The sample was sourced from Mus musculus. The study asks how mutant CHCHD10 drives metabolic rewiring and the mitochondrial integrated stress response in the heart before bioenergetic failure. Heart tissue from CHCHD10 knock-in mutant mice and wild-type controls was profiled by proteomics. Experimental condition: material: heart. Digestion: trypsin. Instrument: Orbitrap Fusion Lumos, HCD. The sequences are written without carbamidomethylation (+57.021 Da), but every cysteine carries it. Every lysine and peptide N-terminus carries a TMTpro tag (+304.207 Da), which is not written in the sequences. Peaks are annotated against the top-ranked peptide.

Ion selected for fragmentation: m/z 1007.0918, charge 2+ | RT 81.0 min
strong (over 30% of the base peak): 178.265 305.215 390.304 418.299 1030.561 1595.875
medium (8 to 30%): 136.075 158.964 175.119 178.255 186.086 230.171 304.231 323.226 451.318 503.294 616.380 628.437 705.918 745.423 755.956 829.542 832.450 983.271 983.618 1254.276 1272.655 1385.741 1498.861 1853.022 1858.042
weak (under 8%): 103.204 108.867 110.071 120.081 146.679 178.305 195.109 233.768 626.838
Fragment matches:
m/z 175.12: y1 +R
m/z 503.29: y5
m/z 616.38: y6 +I
m/z 745.42: y7 +E
m/z 832.45: y8 +S
m/z 1030.56: y10 +PT
m/z 1272.66: y12 +NQ
m/z 1385.74: y13 +L
m/z 1595.88: y15 +PI
m/z 418.30: b1 +L
m/z 628.44: b3 +PI
m/z 983.62: b6 +LNQ
m/z 390.30: a1
m/z 305.22: intact tag
Candidate: LPILNQPTSEIVASAR - 99%
PTMs: only the fixed ones
Elemental formula: C83[13C]7H154N22[15N]2O27
Precursor error: +4.9 ppm
Source protein: Perilipin-2 (Plin2, P43883)
Species: Mus musculus
Observed mass: 2012.169 Da